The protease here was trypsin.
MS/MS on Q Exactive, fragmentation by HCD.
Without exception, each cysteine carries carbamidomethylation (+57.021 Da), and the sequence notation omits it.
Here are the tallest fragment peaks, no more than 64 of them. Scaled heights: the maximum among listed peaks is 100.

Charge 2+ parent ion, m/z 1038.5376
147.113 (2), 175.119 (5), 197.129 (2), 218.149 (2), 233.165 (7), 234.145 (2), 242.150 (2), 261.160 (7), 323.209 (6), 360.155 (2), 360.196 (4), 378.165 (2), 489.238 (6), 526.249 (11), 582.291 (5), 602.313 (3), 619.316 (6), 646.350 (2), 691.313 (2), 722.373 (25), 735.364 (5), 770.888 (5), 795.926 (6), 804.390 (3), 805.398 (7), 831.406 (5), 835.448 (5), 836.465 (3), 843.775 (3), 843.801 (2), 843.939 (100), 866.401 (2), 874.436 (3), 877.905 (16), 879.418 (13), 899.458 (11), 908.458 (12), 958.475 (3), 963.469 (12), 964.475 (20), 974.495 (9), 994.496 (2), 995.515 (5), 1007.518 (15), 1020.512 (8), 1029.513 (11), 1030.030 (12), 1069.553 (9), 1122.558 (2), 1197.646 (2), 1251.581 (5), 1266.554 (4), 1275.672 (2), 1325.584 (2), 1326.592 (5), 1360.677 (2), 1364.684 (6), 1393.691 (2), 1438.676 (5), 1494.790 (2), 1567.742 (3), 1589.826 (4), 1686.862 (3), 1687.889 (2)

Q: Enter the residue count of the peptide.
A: The peptide has 19 residues.

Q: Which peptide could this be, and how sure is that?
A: FIEPPKLEDKPAESGGYAK
Posterior probability: 99%

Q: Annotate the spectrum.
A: y16++ = 843.94; y10 = 1007.52; y9 = 879.42; y17++ = 908.46; precursor-NH3++ = 1030.03; y17-H2O++ = 899.46; precursor-H2O++ = 1029.51; b9 = 1069.55; b2 = 261.16; a2 = 233.17; y13 = 1364.68; internal-PPK = 323.21; y6 = 582.29; y12 = 1251.58; y15 = 1589.83; y16 = 1686.86; b10 = 1197.65; b13 = 1494.79; y11 = 1122.56; y1 = 147.11; y2 = 218.15

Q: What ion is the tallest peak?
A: Ion y16++ is the peak at m/z 843.939: the last 16 residues (PPKLEDKPAESGGYAK), charge 2+.